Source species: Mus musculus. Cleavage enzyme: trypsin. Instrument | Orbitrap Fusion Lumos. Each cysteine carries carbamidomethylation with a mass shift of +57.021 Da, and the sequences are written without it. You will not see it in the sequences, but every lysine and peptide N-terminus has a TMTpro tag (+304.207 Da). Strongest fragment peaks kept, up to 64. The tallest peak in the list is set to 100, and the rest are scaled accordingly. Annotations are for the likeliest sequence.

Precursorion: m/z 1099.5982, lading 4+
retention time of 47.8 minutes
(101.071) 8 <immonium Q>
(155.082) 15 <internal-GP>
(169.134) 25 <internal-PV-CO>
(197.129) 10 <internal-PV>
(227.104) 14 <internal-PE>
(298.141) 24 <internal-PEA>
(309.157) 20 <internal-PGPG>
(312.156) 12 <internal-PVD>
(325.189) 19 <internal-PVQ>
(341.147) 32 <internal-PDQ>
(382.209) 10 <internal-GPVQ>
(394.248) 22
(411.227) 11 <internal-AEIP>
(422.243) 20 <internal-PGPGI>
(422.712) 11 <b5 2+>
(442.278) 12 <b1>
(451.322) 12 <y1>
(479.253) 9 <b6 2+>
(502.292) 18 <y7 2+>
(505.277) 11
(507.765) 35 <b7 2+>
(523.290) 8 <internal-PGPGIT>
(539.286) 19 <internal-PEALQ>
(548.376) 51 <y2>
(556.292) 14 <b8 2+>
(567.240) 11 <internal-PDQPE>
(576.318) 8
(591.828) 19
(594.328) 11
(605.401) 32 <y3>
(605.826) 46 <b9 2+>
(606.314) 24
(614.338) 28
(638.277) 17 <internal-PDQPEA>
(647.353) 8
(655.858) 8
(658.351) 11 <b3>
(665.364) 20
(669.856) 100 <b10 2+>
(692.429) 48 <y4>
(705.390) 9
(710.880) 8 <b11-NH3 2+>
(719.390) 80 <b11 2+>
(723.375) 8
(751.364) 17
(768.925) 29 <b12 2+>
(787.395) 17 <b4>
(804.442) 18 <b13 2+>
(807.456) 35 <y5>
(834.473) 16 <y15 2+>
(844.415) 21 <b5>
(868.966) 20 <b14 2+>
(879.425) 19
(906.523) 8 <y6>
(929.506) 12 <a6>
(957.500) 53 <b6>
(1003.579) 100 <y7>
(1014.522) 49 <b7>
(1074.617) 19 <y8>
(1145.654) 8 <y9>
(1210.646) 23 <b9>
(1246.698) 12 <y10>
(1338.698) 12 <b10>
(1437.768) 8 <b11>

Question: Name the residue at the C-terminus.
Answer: The residue is lysine (K).

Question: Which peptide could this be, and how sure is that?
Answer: HSEEGLGPVQVVAEIPDQPEALQPGPGITAAPVDSGPK 99%

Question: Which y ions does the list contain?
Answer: y1, y2, y3, y4, y5, y6, y7, y8, y9, y10 and y15.

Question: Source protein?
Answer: Proline-rich transmembrane protein 2 (Prrt2, E9PUL5), residues 27 to 64.

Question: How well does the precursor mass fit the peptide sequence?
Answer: The deviation from the calculated m/z of 1099.5886 is +8.7 ppm.